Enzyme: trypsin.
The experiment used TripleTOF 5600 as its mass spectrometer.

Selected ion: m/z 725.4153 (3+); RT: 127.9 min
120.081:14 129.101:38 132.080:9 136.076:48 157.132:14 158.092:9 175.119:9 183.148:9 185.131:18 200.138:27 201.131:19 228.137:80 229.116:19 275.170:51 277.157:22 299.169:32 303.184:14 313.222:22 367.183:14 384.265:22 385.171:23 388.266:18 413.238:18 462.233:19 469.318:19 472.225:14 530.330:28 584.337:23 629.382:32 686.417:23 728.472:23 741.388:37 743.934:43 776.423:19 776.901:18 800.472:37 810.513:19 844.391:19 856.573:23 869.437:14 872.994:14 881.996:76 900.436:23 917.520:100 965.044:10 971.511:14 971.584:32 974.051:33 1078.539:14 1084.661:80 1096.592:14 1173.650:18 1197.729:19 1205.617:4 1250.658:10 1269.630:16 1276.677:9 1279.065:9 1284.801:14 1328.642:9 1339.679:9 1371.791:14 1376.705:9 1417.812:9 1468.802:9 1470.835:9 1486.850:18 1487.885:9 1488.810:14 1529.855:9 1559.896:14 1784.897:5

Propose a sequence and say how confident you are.
  GGIIAYLDSSIIDKVVAALAGK [99%]

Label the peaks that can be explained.
275.170 = y3; 530.330 = y6; 728.472 = y8; 856.573 = y9; 971.584 = y10; 1084.661 = y11; 1284.801 = y13; 686.417 = y14++; 1486.850 = y15; 743.934 = y15++; 800.472 = y16++; 881.996 = y17++; 917.520 = y18++; 974.051 = y19++; 228.137 = b3; 129.101 = y1-H2O; 872.994 = y17-H2O++; 965.044 = y19-H2O++; 200.138 = a3; 157.132 = int(IA-CO); 185.131 = int(IA); 277.157 = int(YL); 136.076 = imm(Y)

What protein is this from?
Inositol polyphosphate 1-phosphatase (A0A8C1Y585), residues 387 to 408 (other genes whose proteins hold it: 5).

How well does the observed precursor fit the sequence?
-5.4 ppm, based on a calculated m/z of 725.4192.